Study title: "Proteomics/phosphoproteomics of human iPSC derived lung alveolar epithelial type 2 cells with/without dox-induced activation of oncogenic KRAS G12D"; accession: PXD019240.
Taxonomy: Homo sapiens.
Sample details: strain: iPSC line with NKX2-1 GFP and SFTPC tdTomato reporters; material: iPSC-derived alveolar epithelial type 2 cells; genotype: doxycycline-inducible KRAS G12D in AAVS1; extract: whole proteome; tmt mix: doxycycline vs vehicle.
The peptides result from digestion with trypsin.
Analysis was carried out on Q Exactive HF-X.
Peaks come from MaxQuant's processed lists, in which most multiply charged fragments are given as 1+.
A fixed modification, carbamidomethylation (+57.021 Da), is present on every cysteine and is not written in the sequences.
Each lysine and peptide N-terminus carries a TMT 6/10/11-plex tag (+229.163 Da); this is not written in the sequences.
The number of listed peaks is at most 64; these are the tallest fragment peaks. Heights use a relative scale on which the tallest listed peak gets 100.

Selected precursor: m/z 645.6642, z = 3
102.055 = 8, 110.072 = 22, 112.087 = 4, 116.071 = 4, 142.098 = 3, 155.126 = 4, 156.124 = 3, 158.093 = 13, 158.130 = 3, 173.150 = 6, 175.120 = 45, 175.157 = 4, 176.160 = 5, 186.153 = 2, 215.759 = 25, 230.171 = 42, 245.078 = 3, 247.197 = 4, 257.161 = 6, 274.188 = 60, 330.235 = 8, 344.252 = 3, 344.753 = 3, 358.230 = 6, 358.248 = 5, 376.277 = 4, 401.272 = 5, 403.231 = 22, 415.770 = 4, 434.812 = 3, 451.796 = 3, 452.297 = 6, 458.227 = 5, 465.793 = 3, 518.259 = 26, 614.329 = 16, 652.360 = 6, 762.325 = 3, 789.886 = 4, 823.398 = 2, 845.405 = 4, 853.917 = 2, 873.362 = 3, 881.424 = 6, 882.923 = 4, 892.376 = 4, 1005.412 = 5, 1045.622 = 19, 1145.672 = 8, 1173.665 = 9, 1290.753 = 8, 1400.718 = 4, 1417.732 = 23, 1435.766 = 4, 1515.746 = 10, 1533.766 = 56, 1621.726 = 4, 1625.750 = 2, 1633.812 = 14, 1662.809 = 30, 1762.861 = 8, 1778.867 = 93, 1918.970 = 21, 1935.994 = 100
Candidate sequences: {"QKNTNEEDDEVR": "99%"}
Calculated monoisotopic mass: 1933.9747 Da | Error: -2.0 ppm | Explained intensity: 37% | Species: Homo sapiens | Observed mass: 1933.971 Da | Order not fixed by the main ion series: N3-T4, N5-E6, E7-D8
Interpreted peaks:
102.055,immonium E
112.087,immonium R-NH3
158.093,y1-NH3
175.120,y1
230.171,tag ion
257.161,y2-NH3
274.188,y2
330.235,a1
358.230,b1
358.248,b2(2+)
403.231,y3
465.793,b4(2+)
518.259,y4
762.325,y6
873.362,y7-H2O
1005.412,y8
1145.672,a6
1173.665,b6
1400.718,b8-NH3
1417.732,b8
1515.746,b9-NH3